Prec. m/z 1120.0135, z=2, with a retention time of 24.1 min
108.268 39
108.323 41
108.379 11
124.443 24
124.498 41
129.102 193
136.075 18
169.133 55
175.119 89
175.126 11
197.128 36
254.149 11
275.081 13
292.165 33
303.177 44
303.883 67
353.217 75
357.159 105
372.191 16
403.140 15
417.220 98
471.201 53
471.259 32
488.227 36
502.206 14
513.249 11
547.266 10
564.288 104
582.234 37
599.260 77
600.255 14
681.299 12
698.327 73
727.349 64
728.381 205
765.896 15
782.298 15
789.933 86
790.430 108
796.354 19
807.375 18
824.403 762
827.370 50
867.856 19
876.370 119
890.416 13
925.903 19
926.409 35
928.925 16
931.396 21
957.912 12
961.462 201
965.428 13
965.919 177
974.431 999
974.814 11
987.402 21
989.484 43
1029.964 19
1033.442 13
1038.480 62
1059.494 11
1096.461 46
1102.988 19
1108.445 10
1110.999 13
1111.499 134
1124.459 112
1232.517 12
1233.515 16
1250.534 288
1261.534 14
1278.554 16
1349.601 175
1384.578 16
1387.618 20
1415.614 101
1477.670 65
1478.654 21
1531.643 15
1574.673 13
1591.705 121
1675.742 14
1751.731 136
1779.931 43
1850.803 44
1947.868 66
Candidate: YKPVC(cam)NQVEC(cam)HPYFNQR
Estimated probability: 0.99
Modified residues: carbamidomethylation on C5 and carbamidomethylation on C10
Theoretical neutral mass: 2238.0099 Da
Share of listed intensity explained: 76%
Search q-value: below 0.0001
Observed mass: 2238.012 Da
What each peak is: [(974.431, "y15++"), (824.403, "y6"), (1250.534, "y9"), (961.462, "y7"), (965.919, "y15-NH3++"), (1349.601, "y10"), (1751.731, "y13"), (1111.499, "parent-NH3++"), (1591.705, "y12"), (876.370, "y13++"), (357.159, "internal-PVC(cam)"), (564.288, "y4"), (1415.614, "b11"), (417.220, "y3"), (175.119, "y1"), (599.260, "internal-PVC(cam)NQ"), (698.327, "internal-PVC(cam)NQV"), (1947.868, "y15"), (1477.670, "y11"), (727.349, "y5"), (1038.480, "y16++"), (169.133, "internal-PV-CO"), (471.201, "internal-PVC(cam)N"), (1850.803, "y14"), (303.177, "y2"), (989.484, "b8"), (197.128, "internal-PV"), (926.409, "y14++ M+1"), (292.165, "b2"), (471.259, "b4-NH3"), (1387.618, "a11"), (925.903, "y14++"), (796.354, "y12++"), (867.856, "y13-NH3++"), (1029.964, "y16-NH3++"), (136.075, "immonium Y"), (807.375, "y6-NH3"), (1233.515, "y9-NH3"), (1278.554, "b10"), (372.191, "b3-NH3"), (403.140, "internal-C(cam)NQ"), (1675.742, "b13"), (502.206, "internal-VC(cam)NQ"), (1261.534, "b10-NH3"), (275.081, "internal-C(cam)N"), (1574.673, "y12-NH3"), (965.428, "y15-H2O++"), (890.416, "b7"), (1110.999, "parent-H2O++"), (1232.517, "y9-H2O"), (547.266, "y4-NH3")]

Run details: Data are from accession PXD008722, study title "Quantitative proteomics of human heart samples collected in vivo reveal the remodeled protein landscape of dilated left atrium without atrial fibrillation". organism=Homo sapiens. Sample conditions: material: right atrium biopsy; clinical group: mitral valve regurgitation; fraction: 6. Enzyme used for proteolysis: trypsin. Instrument: Q Exactive; fragmentation: HCD.